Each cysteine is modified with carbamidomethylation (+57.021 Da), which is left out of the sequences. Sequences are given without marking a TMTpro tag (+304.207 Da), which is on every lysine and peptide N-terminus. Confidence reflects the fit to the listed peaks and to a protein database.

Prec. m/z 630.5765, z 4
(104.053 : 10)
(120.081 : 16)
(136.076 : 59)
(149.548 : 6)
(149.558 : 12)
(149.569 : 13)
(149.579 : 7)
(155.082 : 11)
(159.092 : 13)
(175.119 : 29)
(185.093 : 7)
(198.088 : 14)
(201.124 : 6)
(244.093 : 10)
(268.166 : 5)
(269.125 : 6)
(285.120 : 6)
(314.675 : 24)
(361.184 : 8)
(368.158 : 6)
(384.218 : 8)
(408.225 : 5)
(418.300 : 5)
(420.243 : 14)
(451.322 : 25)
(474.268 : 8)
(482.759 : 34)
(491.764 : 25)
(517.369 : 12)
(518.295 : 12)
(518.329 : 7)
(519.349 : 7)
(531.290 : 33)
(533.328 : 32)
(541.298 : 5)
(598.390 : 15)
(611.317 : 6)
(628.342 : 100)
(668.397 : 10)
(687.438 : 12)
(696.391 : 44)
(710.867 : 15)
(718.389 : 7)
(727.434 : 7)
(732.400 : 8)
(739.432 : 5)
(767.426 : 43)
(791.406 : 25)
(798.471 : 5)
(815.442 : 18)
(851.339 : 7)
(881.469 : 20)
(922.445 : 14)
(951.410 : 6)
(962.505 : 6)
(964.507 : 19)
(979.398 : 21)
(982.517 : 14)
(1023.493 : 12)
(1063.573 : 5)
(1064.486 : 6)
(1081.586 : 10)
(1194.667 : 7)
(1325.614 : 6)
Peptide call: DLYANTVLSGGTTMYPGIADR
Confidence: low
Other candidates: DLYANTVLSGGTTMYPGLADR - low
Leucine and isoleucine cannot be told apart here.
Labelled peaks for the leading candidate: y1 175.119, y3 361.184, y4 474.268, y5 531.290, y6 628.342, y6(2+) 314.675, y7 791.406, y8 922.445, y9 1023.493, y13 1325.614, b1 420.243, b2 533.328, b3 696.391, b4 767.426, b5 881.469, b6 982.517, b7 1081.586, b8 1194.667, y6-NH3 611.317, b6-H2O 964.507, b7-H2O 1063.573, a3 668.397, a4 739.432, int. PG 155.082, int. TV 201.124, int. PGI 268.166, immonium M 104.053, immonium Y 136.076

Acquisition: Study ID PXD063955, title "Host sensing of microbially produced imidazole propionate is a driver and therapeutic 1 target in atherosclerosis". The sample originates from Mus musculus. The proteins were cleaved with trypsin. Instrument used: Orbitrap Fusion. Fragmentation used: HCD.